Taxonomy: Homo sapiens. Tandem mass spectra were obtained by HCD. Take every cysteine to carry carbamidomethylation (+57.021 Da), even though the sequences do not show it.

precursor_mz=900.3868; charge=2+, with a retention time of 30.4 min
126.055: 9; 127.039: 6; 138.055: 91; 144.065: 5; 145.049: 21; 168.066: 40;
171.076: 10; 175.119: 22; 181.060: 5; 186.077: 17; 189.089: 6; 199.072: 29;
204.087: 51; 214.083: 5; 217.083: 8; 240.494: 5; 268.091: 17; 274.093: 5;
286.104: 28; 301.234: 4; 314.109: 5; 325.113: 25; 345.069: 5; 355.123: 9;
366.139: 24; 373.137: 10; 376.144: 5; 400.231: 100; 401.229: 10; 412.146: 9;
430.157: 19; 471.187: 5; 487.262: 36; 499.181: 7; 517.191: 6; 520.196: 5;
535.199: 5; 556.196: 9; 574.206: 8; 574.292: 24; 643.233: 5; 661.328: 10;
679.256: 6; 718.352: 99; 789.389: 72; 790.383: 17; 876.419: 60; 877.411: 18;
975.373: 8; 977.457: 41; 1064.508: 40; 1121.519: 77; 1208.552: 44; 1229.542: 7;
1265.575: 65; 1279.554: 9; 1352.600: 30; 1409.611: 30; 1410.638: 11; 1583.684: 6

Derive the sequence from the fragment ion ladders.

Charge 2+ and m/z 900.3868 put the neutral mass of the precursor at 1798.759 Da.

y series, read from the C-terminus, beginning at water plus a proton (19.018):
y1 175.119: +156.101 = R
y ion 400.231: +225.112 = a gap (could be P + Q, in either order)
y ion 487.262: +87.031 = S
y ion 574.292: +87.030 = S
y ion 661.328: +87.036 = S
y ion 718.352: +57.024 = G
y ion 789.389: +71.037 = A
y ion 876.419: +87.030 = S
y ion 977.457: +101.038 = T
y ion 1064.508: +87.051 = S
y ion 1121.519: +57.011 = G
y ion 1208.552: +87.033 = S
y ion 1265.575: +57.023 = G
y ion 1352.600: +87.025 = S
y ion 1409.611: +57.011 = G
y ion 1583.684: +174.073 = perhaps S + S
Step from the final y ion to the whole peptide (MH+): 216.08 = a gap (could be D + T, or E + S, in either order)

b series read N-terminus first; origin at a proton (1.007):
b2 217.083: +216.076 = a gap (could be D + T, or E + S, in either order)
b ion 535.199: +318.116 = a gap (residues unknown)
b ion 679.256: +144.057 = a gap (could be G + S, in either order)

From these steps alone: (216.076 Da)(174.073 Da)GSGSGSTSAGSSS(225.112 Da)R.

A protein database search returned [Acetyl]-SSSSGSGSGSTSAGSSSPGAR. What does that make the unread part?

216.076: [Acetyl]-SS, 216.075 by calculation
174.073: SS, 174.064 by calculation
225.112: PGA, 225.111 by calculation
Total: 1798.757 Da calculated, 1798.759 Da from the precursor.

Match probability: 99%
Ion assignments:
- 175.119: y1
- 400.231: y4
- 487.262: y5
- 574.292: y6
- 661.328: y7
- 718.352: y8
- 789.389: y9
- 876.419: y10
- 977.457: y11
- 1064.508: y12
- 1121.519: y13
- 1208.552: y14
- 1265.575: y15
- 1352.600: y16
- 1409.611: y17
- 1583.684: y19
- 217.083: b2
- 535.199: b6
- 679.256: b8
- 199.072: b2-H2O
- 286.104: b3-H2O
- 373.137: b4-H2O
- 430.157: b5-H2O
- 517.191: b6-H2O
- 574.206: b7-H2O
- 189.089: a2